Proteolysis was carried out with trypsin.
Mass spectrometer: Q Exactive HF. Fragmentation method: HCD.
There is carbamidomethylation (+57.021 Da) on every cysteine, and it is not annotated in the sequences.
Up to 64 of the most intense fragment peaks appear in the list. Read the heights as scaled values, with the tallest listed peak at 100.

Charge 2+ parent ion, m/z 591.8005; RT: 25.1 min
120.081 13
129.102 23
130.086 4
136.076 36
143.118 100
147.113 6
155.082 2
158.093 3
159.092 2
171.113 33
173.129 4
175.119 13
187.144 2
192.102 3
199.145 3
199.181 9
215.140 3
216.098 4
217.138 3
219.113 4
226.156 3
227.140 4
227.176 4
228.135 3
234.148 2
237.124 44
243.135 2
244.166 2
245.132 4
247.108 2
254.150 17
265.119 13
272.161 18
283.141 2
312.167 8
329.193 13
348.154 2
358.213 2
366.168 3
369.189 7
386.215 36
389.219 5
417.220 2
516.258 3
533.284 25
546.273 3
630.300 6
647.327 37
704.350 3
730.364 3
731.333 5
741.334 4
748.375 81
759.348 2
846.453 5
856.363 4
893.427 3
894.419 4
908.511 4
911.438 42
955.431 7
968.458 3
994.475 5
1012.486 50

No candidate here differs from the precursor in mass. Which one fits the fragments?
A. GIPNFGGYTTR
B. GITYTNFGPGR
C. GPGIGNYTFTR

B

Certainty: 99%
Interpreted peaks: 143.118 = a2, 748.375 = y7, 1012.486 = y9, 237.124 = internal TY-CO, 911.438 = y8, 647.327 = y6, 136.076 = immonium Y, 386.215 = y4, 171.113 = b2, 533.284 = y5, 272.161 = b3, 254.150 = b3-H2O, 175.119 = y1, 120.081 = immonium F, 329.193 = y3, 265.119 = internal TY, 312.167 = y3-NH3, 369.189 = y4-NH3, 630.300 = y6-NH3, 994.475 = y9-H2O, 894.419 = y8-NH3, 216.098 = internal TN, 893.427 = y8-H2O, 215.140 = internal IT, 516.258 = y5-NH3, 158.093 = y1-NH3, 730.364 = y7-H2O, 366.168 = internal TYT, 247.108 = internal TY-H2O, 348.154 = internal TYT-H2O, 244.166 = a3, 187.144 = internal IT-CO, 155.082 = internal GP